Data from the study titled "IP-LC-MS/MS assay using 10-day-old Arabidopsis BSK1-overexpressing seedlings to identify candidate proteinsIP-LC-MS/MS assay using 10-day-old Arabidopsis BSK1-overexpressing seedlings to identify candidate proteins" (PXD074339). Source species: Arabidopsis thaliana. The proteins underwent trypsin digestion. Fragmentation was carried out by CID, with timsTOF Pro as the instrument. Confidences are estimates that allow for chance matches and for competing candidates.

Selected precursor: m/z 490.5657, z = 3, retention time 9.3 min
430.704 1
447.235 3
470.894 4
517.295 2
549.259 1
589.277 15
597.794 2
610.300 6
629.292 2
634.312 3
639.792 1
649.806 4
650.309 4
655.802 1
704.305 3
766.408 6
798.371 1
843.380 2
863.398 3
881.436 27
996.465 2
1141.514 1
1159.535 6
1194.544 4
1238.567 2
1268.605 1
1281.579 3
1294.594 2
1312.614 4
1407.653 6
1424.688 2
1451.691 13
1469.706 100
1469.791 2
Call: [Carbamidomethyl]-PRYDDRYGNTR [70%]
Neutral mass: 1468.675 Da
Peak labels:
  430.704 b6(2+)
  447.235 y4
  589.277 b4
  610.300 y5
  639.792 b10-17(2+)
  649.806 y10-17(2+)
  650.309 y10-17(2+) 13C
  704.305 b5
  766.408 y6
  843.380 b6-17
  881.436 y7
  996.465 y8
  1141.514 y9-18
  1159.535 y9
  1194.544 b9
  1469.706 prec